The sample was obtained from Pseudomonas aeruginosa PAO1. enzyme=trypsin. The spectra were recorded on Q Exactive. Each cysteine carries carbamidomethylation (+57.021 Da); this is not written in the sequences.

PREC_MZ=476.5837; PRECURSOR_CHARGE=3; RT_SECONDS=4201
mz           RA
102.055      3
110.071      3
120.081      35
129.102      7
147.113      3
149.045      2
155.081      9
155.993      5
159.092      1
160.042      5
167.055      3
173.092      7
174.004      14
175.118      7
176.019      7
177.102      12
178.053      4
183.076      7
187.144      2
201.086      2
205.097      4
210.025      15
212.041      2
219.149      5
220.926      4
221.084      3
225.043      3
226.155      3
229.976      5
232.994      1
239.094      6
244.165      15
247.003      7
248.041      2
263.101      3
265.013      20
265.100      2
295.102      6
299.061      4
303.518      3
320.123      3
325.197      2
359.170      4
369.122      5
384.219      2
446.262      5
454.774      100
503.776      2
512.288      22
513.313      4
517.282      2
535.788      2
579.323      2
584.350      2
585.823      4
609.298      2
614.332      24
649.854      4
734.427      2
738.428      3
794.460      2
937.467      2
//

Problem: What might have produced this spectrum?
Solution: EAGFDPARAPLQR, confident, 99%

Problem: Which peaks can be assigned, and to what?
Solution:
102.06: a1
120.08: immonium F
173.09: a2
175.12: y1
177.10: int GF-CO
183.08: b2-H2O
201.09: b2
205.10: int GF
263.10: int FD
320.12: int GFD
325.20: int PAR
446.26: y8-NH3(2+)
454.77: y8(2+)
503.78: y9-NH3(2+)
512.29: y9(2+)
513.31: y4
584.35: y5
585.82: y10(2+)
614.33: y11(2+)
649.85: y12(2+)
794.46: y7-NH3